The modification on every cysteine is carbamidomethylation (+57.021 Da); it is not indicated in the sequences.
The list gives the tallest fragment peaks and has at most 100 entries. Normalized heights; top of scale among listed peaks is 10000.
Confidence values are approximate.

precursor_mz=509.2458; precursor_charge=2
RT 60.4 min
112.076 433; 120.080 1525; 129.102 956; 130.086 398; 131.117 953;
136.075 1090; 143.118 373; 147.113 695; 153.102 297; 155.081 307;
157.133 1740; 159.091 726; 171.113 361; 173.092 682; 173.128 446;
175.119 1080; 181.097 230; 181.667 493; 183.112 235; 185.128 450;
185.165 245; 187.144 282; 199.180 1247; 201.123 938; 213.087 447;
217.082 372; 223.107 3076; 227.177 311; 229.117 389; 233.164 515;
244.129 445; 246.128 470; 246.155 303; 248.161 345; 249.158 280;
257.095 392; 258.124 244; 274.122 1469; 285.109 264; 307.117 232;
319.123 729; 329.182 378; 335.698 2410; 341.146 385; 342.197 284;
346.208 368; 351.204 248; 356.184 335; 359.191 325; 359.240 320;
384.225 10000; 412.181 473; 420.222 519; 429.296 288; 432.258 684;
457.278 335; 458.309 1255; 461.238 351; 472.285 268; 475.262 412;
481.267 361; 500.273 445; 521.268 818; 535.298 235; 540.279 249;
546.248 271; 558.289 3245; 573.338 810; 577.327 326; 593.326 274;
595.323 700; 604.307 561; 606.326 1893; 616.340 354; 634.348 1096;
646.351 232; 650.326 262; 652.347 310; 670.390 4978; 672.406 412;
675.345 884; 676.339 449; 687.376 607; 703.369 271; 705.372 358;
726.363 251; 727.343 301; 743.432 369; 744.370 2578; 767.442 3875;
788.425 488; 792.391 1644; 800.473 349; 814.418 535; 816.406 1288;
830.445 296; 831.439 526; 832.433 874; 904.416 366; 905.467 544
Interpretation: LCWPDQAK
Est. probability: 0.99
Modified residues: only the fixed ones
Theoretical neutral mass: 1016.4750 Da
Precursor mass error: +2.1 ppm
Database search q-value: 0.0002
Protein's organism: Mycobacterium tuberculosis
Measured neutral mass: 1016.477 Da
Marked peaks:
129.102,y1-H2O
130.086,y1-NH3
147.113,y1
159.091,W immonium
201.123,y2-NH3
246.128,a2
274.122,b2
329.182,y3-NH3
346.208,y3
461.238,y4
540.279,y5-H2O
558.289,y5
726.363,y6-H2O
727.343,y6-NH3
744.370,y6
Likely also present: IIGEPGTGFK (2+, m/z 509.78): b2 227.177, y3 351.204, y6 606.326, y8 792.391, y9 905.467

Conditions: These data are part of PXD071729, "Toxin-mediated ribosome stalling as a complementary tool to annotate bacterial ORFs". Sample organism: Mycobacterium tuberculosis H37Rv. The digestion used trypsin. The peptides were measured on Orbitrap Eclipse.